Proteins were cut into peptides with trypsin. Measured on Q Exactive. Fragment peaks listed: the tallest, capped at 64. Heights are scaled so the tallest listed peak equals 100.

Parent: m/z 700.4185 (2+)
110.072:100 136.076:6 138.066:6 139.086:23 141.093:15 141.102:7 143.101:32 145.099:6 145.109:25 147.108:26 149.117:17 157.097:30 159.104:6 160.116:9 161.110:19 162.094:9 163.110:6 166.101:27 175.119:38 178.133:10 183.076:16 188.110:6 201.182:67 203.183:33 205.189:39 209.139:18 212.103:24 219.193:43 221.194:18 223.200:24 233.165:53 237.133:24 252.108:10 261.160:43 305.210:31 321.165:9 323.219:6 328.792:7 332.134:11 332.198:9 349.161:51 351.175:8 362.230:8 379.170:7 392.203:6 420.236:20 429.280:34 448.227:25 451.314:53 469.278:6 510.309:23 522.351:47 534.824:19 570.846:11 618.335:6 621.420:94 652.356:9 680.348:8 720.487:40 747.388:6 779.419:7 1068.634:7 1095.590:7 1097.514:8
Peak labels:
* 451.314 = y1 +K[iTRAQ8plex]
* 522.351 = y2 +A
* 621.420 = y3 +V
* 720.487 = y4 +V
* 429.280 = y5 2+ +H
* 1068.634 = y7 +PN
* 534.824 = y7 2+
* 261.160 = b2 +IF
* 332.198 = b3 +A
* 680.348 = b6 +PNH
* 779.419 = b7 +V
* 233.165 = a2
* 652.356 = a6
* 349.161 = internal PNH
* 351.175 = internal NHV
* 448.227 = internal PNHV
* 618.335 = internal PNHVVA
* 110.072 = immonium H
* 305.210 = intact tag
Proposed peptide: IFAPNHVVAK[iTRAQ8plex] [confident, 99%]
Mods: an iTRAQ 8-plex tag on K10
Elemental formula: C59[13C]7H106N17[15N]O15
Monoisotopic mass: 1398.8290 Da
Error: -4.7 ppm
Bond coverage: 7 of 9
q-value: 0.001